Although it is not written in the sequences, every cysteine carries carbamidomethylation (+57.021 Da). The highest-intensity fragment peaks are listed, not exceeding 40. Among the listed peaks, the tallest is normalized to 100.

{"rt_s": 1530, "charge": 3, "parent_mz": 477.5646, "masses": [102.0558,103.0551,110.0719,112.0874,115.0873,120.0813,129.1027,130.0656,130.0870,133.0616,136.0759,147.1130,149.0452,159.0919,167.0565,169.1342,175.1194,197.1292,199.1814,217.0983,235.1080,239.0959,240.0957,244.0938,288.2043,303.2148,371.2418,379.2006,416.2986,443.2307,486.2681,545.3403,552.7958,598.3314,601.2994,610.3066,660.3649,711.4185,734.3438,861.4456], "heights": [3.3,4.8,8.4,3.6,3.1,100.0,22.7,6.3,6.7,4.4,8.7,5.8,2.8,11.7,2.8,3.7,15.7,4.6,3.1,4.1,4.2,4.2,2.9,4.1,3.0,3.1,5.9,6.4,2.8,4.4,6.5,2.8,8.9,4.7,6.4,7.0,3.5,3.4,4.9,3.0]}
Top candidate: FDSRFLDDM(+15.99)LR (prob. 60%); alternatively anything else (prob. 40%)
Labelled peaks:
- 112.0874: immonium R-NH3
- 120.0813: immonium F
- 175.1194: y1
- 235.1080: a2
- 288.2043: y2
- 371.2418: y3-CH4SO
- 486.2681: y4-CH4SO
- 861.4456: y7-CH4SO

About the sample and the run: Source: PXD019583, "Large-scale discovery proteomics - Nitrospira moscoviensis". The sample originates from Nitrospira moscoviensis. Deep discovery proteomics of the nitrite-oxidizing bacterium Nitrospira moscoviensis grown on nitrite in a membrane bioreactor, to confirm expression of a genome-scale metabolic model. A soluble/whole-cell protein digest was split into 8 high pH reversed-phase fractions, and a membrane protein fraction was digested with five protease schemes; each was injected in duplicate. Sample conditions: strain: M-1; genome: NZ_CP011801.1; material: cells; medium: NOB mineral salts medium with nitrite; setting: membrane bioreactor, steady state; extract: membrane protein fraction (DDM solubilised). Proteins were cut into peptides with trypsin. Run on Q Exactive.